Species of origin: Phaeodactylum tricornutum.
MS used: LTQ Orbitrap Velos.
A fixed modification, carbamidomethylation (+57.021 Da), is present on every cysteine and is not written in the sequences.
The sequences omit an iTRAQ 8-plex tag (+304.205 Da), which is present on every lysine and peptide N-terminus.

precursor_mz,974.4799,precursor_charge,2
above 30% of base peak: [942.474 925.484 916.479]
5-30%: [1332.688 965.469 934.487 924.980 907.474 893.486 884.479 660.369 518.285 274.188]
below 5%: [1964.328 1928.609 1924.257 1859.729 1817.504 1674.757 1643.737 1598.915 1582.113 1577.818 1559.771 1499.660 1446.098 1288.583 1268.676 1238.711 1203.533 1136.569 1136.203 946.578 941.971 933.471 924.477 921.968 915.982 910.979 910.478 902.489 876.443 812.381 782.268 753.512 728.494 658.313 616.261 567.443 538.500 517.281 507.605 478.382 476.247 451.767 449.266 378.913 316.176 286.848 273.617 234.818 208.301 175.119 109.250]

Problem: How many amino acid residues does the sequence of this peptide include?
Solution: It has 15 residues.

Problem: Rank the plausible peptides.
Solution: GSS[Phospho]PVM[Oxidation]ITDALSDVR (very high)

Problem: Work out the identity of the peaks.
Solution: 175.119: y1 | 274.188: y2 | 476.247: y4 | 660.369: y6 | 876.443: y8 | 1136.569: y10 | 1332.688: y12 | 449.266: b2 | 616.261: b3 | 812.381: b5 | 1288.583: b9 | 1674.757: b13 | 1268.676: y12-CH4SO | 518.285: b3-H3PO4 | 925.484: parent-H3PO4^2 | 942.474: parent-CH4SO^2 | 965.469: parent-H2O^2

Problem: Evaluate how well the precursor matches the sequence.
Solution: From the calculated m/z, 974.4736, an error of +6.4 ppm follows.

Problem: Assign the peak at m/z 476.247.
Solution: The peak at m/z 476.247 belongs to y4, i.e. the last 4 residues (SDVR), charge 1+.

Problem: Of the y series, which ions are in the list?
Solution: y1, y2, y4, y6, y8, y10 and y12.

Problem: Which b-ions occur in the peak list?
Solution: b2, b3, b5, b9 and b13.